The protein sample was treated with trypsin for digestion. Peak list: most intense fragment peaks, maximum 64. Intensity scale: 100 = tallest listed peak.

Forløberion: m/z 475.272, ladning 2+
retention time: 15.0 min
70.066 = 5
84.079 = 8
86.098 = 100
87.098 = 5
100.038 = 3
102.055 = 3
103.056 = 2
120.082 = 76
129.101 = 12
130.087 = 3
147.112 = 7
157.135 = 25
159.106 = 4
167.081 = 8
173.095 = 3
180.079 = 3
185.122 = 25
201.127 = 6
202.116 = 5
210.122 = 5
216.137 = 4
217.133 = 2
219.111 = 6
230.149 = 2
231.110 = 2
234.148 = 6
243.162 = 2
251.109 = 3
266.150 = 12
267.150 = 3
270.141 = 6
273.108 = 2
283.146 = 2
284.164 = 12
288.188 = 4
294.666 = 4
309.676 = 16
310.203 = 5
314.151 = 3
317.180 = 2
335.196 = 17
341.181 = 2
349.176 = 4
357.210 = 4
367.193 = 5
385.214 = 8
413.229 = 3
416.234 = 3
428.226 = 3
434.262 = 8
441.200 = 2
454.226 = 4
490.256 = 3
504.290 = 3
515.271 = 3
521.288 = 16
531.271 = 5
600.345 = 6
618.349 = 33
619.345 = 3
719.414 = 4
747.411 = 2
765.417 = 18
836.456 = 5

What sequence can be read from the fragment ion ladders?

The precursor at m/z 475.272, charge 2+, has a neutral mass of 948.529 Da.

Here is the y series, read from the C-terminus and starting from water plus a proton (19.018):
y1 147.112: +128.094 = K
y2 234.148: +87.036 = S
y3 335.196: +101.048 = T
y4 434.262: +99.066 = V
y5 521.288: +87.026 = S
y6 618.349: +97.061 = P
y7 765.417: +147.068 = F
y8 836.456: +71.039 = A
Gap between the last y ion and the whole peptide (MH+): 113.08 = L/I

The sequence assigned to this spectrum is IAFPSVTSK, and its computed mass is 948.528 Da. Note that the steps do not separate L from I.

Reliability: very strong
Peak assignments:
70.066  imm P
84.079  imm K-NH3
86.098  imm L/I
120.082  imm F
129.101  y1-H2O
130.087  y1-NH3
147.112  y1
157.135  a2
185.122  b2
201.127  internal VT
216.137  y2-H2O
219.111  internal AF
234.148  y2
266.150  internal PSV-H2O
267.150  internal PSV-H2O iso1
284.164  internal PSV
309.676  y6(2+)
317.180  y3-H2O
335.196  y3
385.214  internal PSVT
434.262  y4
521.288  y5
600.345  y6-H2O
618.349  y6
619.345  y6 iso1
747.411  y7-H2O
765.417  y7
836.456  y8